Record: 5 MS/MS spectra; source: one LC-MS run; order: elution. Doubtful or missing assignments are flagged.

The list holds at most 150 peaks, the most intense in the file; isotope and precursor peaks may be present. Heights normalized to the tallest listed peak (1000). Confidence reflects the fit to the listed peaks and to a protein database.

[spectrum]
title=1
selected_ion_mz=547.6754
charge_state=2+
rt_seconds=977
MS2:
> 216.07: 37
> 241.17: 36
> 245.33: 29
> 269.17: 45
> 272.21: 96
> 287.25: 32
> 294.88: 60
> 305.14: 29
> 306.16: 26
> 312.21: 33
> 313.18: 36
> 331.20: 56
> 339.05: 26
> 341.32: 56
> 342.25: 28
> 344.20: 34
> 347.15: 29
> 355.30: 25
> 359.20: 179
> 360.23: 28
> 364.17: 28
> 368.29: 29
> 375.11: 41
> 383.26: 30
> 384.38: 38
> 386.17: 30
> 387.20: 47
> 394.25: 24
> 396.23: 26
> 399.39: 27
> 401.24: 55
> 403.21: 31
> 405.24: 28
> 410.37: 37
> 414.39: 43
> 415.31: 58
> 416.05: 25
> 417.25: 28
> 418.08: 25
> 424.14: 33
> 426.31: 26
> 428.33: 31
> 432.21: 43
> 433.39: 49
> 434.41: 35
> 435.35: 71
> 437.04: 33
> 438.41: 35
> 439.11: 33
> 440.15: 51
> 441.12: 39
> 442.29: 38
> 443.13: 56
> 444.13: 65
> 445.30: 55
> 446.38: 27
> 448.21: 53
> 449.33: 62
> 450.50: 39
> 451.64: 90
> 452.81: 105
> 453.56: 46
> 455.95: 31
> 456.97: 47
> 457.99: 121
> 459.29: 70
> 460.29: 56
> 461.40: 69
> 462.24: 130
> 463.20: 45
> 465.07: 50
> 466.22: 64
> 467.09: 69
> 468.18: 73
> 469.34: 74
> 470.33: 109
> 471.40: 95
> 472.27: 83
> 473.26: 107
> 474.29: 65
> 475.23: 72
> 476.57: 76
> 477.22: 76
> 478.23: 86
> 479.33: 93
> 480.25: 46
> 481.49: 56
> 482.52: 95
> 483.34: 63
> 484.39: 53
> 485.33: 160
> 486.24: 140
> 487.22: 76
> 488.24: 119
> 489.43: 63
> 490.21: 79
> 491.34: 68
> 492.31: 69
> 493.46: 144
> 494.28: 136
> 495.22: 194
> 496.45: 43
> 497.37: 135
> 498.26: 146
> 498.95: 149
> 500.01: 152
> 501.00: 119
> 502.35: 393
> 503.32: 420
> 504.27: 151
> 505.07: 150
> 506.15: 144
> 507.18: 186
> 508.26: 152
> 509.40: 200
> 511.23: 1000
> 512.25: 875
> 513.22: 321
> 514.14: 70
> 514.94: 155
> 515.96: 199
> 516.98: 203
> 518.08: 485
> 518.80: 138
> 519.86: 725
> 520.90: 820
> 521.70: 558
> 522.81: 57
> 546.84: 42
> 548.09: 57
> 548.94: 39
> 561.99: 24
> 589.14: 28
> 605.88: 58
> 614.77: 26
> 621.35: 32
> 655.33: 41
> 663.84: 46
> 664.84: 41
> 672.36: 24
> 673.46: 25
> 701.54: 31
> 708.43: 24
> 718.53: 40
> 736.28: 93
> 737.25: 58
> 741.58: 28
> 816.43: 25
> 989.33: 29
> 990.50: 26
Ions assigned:
y2 272.21
y5 621.35
b4 589.14
y4-H2O 488.24
y3 or b2 359.20
y6 or b5 736.28
Proposed peptide: DY(ph)DDM(ox)SPR (confidence 0.85) / something unlisted (confidence 0.15)
Elemental formula: C40H60N11O21PS | Theoretical neutral mass: 1093.3424 Da | Precursor mass error: -5.6 ppm | Explained intensity: 4% | Stretches of unproven order: D1-D3, M5-S6, P7-R8

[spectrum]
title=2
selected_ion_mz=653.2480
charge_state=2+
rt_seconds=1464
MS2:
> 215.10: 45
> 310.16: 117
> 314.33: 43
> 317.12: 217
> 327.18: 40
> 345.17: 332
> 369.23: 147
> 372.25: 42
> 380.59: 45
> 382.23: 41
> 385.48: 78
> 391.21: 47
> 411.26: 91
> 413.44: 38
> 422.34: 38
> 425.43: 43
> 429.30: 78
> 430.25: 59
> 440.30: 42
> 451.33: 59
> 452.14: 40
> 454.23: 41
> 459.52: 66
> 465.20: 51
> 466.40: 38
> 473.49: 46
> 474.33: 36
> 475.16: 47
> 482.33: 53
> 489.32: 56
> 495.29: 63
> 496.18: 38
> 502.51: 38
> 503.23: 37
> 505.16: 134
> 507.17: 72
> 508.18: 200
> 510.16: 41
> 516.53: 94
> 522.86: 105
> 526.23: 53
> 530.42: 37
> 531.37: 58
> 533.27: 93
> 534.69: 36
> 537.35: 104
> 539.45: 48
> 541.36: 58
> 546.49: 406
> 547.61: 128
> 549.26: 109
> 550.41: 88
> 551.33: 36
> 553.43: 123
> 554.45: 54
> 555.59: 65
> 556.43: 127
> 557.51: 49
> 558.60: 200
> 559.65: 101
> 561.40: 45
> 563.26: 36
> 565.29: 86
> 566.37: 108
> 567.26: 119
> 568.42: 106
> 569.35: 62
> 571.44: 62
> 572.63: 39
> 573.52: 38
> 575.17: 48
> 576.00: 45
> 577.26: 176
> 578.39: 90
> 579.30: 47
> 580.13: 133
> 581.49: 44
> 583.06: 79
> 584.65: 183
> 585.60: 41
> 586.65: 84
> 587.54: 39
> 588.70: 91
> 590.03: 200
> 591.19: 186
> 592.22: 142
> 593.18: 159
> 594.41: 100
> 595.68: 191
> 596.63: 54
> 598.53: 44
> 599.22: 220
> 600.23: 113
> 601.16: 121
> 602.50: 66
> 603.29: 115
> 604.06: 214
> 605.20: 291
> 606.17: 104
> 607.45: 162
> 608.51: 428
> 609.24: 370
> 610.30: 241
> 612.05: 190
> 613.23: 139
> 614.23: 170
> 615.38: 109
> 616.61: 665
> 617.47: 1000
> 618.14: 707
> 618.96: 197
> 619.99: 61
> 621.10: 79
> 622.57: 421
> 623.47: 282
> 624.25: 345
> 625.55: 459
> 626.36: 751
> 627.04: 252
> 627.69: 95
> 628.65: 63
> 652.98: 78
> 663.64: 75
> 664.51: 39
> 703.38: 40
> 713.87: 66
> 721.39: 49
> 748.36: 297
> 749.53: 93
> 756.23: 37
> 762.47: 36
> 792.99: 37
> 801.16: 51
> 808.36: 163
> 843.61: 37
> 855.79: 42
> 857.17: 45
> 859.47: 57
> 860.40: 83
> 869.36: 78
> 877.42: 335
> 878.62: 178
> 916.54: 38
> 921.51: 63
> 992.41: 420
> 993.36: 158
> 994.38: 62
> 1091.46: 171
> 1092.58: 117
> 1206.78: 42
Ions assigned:
y4 505.16
y5 748.36
y6 877.42
y7 992.41
y8 1091.46
y8^2 546.49
y9^2 604.06
b2 215.10
b3 314.33
b4 429.30
y3-H2O 372.25
y6-H2O 859.47
y6-NH3 860.40
b4-H2O 411.26
y5+i 749.53
y7+i 993.36
y8+i 1092.58
Proposed peptide: VDVDEY(ph)DENK (confidence 0.90)
Elemental formula: C51H77N12O26P | Theoretical neutral mass: 1304.4810 Da | Precursor mass error: +0.4 ppm | Explained intensity: 14% | Stretches of unproven order: D7-K10

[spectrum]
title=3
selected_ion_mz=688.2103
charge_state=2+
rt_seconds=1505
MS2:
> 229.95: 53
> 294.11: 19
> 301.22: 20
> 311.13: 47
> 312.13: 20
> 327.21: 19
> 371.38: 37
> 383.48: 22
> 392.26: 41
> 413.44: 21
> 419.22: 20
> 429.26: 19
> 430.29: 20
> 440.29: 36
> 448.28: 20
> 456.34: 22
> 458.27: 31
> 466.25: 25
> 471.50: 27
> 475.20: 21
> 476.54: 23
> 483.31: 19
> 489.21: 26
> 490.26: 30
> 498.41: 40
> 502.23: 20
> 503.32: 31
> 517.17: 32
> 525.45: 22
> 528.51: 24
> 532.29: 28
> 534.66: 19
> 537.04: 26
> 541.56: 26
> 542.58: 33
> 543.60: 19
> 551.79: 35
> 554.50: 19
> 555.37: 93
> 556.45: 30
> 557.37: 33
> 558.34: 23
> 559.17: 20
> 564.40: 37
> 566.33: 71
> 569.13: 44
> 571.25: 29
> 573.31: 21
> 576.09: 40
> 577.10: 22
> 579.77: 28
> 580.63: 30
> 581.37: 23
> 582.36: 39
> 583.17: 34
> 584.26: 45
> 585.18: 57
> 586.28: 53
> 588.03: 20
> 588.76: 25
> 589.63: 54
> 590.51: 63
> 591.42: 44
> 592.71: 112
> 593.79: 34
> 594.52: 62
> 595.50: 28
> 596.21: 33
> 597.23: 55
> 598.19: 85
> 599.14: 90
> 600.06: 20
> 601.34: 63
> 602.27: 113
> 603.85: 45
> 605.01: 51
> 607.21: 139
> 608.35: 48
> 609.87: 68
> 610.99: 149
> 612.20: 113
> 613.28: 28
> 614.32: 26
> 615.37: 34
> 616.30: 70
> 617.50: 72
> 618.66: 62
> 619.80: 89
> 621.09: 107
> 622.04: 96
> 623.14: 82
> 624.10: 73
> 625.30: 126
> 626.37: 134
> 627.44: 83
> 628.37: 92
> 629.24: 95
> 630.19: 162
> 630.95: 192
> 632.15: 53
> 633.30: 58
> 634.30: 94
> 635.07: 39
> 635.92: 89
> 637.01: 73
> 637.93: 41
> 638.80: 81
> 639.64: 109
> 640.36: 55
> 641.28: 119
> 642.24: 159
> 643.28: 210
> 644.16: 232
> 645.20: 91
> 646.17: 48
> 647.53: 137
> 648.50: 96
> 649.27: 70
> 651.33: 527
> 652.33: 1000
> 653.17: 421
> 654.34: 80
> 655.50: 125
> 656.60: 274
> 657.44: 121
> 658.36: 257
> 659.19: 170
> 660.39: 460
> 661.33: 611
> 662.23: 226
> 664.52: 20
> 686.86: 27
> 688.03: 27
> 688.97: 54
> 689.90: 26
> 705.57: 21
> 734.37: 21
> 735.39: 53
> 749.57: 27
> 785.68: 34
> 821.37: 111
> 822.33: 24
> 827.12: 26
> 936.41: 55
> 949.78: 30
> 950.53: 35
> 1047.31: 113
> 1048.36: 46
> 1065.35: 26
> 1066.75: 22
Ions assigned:
y3 633.30
y5 821.37
y7 1065.35
b2 311.13
b3 440.29
b4 555.37
b5 642.24
y7-H2O 1047.31
b4+i 556.45
y5+i 822.33
Proposed peptide: YM(ox)EDSTY(ph)Y(ph)K (confidence 0.65) / YM(ox)EDST(ph)Y(ph)YK (confidence 0.10) / something unlisted (confidence 0.25)
The peaks do not settle the modification site.

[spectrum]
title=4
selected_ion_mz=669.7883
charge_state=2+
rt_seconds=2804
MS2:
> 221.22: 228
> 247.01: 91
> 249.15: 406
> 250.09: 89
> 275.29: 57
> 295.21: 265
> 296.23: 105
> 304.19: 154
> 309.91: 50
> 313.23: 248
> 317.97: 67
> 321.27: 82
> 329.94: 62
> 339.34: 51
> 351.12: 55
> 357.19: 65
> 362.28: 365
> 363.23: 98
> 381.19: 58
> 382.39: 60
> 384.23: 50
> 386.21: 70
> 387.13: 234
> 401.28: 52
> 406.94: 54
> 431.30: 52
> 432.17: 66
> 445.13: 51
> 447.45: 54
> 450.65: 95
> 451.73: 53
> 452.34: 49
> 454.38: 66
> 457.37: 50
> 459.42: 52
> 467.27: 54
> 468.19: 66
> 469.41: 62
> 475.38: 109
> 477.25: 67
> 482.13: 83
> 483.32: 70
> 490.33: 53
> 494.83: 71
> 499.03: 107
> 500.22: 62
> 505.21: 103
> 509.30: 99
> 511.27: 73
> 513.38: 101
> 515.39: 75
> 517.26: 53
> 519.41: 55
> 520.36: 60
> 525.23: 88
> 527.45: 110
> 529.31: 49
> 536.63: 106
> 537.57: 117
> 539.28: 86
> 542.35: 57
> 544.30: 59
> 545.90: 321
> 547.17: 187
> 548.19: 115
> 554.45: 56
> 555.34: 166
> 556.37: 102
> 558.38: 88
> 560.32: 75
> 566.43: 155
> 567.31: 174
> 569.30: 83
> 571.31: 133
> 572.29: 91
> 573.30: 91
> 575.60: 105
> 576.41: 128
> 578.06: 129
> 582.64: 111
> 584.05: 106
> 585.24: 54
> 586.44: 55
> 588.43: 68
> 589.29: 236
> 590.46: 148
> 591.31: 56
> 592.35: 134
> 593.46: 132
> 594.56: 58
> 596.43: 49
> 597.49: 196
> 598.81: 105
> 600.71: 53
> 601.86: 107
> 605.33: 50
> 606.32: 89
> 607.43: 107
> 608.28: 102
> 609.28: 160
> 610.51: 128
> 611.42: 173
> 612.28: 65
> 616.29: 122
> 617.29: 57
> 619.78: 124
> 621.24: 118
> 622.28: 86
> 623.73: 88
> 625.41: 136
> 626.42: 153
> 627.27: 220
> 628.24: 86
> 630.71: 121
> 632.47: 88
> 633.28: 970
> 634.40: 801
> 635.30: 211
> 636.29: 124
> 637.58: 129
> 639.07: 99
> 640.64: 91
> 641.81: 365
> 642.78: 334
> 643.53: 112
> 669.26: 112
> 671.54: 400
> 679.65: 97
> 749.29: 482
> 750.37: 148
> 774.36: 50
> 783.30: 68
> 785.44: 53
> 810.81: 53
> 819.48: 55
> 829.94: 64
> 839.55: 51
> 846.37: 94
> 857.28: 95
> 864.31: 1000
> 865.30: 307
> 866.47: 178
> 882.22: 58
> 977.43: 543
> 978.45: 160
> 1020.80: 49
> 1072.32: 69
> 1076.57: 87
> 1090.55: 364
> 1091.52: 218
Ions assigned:
y2 304.19
y3 547.17
y5 749.29
y6 864.31
y7 977.43
y8 1090.55
y8^2 545.90
b2 249.15
b3 362.28
b4 475.38
b4-H2O 457.37
b7-H2O 774.36
a2 221.22
b3+i 363.23
y5+i 750.37
y6+i 865.30
y7+i 978.45
y8+i 1091.52
Proposed peptide: TFLLDSDY(ph)ER (confidence 0.98)
Elemental formula: C56H84N13O23P | Theoretical neutral mass: 1337.5541 Da | Precursor mass error: +6.0 ppm | Explained intensity: 26% | Stretches of unproven order: T1-F2, S6-D7, E9-R10

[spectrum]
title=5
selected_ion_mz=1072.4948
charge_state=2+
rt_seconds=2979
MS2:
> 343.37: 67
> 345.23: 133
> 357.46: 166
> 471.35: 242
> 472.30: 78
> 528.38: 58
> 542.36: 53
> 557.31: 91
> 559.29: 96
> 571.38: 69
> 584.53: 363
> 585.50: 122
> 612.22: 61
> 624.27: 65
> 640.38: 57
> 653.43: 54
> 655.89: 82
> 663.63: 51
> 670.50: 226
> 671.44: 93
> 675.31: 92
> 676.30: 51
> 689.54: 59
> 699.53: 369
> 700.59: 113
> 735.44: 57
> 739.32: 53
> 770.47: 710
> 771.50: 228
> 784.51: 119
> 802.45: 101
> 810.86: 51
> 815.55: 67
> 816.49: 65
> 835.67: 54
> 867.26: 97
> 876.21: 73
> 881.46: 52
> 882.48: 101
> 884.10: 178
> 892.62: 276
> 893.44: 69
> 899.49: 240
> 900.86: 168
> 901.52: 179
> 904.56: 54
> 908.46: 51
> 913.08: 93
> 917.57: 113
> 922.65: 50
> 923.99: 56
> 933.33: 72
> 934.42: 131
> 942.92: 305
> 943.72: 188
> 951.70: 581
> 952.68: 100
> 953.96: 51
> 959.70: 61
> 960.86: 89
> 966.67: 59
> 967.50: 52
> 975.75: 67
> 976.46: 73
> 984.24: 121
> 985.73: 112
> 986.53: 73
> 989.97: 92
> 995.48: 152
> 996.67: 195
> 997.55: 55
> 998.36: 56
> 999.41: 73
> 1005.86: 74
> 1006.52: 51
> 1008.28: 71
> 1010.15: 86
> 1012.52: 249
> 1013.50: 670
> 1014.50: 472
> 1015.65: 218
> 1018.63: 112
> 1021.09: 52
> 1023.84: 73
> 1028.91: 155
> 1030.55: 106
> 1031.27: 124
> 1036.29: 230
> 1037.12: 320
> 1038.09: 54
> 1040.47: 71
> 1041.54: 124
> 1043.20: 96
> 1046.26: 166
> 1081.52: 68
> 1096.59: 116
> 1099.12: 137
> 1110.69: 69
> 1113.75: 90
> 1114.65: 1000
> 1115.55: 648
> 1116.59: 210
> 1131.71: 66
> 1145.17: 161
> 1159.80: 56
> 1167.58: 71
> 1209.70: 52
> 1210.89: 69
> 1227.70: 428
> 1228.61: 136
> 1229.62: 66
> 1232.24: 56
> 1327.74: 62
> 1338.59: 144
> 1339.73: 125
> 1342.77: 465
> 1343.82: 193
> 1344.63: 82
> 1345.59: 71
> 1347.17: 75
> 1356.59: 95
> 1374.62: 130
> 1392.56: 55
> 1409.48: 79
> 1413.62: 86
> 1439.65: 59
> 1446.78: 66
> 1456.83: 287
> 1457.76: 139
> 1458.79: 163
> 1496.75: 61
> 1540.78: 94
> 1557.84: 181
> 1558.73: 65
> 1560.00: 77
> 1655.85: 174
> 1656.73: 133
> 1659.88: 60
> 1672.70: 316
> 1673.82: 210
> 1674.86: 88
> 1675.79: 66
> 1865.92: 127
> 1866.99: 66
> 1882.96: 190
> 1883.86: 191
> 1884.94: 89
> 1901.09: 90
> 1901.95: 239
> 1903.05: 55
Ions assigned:
y3 357.46
y4 471.35
y5 584.53
y6 699.53
y7 770.47
y8 1013.50
y9 1114.65
y10 1227.70
y11 1342.77
y12 1456.83
y13 1557.84
y14 1672.70
y16 1901.95
y16^2 951.70
b4 472.30
b7 802.45
b8 917.57
b9 1030.55
b10 1131.71
b11 1374.62
y9-H2O 1096.59
y10-H2O 1209.70
y12-NH3 1439.65
y13-NH3 1540.78
b6-H2O 670.50
b7-H2O 784.51
b8-H2O 899.49
b9-H2O 1012.52
b11-H2O 1356.59
b16-H2O 1882.96
a5 559.29
y14-NH3 or b14-H2O 1655.85
y5+i 585.50
y6+i 700.59
y7+i 771.50
y8+i 1014.50
y9+i 1115.55
y10+i 1228.61
y11+i 1343.82
y12+i 1457.76
y13+i 1558.73
y16+i 1903.05
Proposed peptide: EITQDTNDITY(ph)ADLNLPK (confidence 0.99)
Elemental formula: C89H143N22O37P | Theoretical neutral mass: 2142.9722 Da | Precursor mass error: +1.3 ppm | Explained intensity: 50% | Stretches of unproven order: E1-I2, T3-Q4, L16-K18

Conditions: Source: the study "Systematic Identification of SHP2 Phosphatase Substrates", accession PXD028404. Sample species: Homo sapiens. Recorded for this sample: strain: HEK293 SHP2 knockout; material: cells; genotype: wild-type SHP2; treatment: EGF; extract: global, PT66 phosphotyrosine antibody and PolyMAC enrichment. The proteins had been digested by trypsin. Acquired on LTQ Orbitrap Velos with CID. Fragment tolerance: 0.5 m/z.